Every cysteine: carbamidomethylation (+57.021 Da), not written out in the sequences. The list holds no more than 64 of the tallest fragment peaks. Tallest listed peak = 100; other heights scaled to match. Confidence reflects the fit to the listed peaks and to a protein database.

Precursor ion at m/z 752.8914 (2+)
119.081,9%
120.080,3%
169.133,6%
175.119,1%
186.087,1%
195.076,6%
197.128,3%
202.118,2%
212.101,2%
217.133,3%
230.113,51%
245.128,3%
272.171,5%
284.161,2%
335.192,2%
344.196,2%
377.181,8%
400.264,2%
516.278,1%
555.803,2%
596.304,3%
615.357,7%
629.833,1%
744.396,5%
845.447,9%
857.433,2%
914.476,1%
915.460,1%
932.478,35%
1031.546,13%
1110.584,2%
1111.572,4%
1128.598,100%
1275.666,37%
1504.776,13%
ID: TQFPVSTESQKPR - high
Modified residues: none
Theoretical neutral mass: 1503.7682 Da
Precursor error: +0.1 ppm
Explained intensity: 93%
Residues the ladder does not order: T1-Q2, S9-Q10
Labelled peaks: 175.119 y1 +R, 272.171 y2 +P, 400.264 y3 +K, 615.357 y5 +SQ, 744.396 y6 +E, 845.447 y7 +T, 932.478 y8 +S, 1031.546 y9 +V, 516.278 y9++, 1128.598 y10 +P, 1275.666 y11 +F, 230.113 b2 +TQ, 377.181 b3 +F, 914.476 y8-H2O, 915.460 y8-NH3, 1110.584 y10-H2O, 1111.572 y10-NH3, 555.803 y10-H2O++, 212.101 b2-H2O, 202.118 a2, 1504.776 parent, 169.133 internal PV-CO, 197.128 internal PV, 217.133 internal FP-CO, 245.128 internal FP, 284.161 internal PVS, 344.196 internal FPV, 120.080 immonium F

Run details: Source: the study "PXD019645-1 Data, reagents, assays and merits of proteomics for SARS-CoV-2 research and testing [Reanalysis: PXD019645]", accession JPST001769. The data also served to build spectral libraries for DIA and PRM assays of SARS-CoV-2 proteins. The digest was prepared with trypsin. Spectrometer: Orbitrap Fusion Lumos.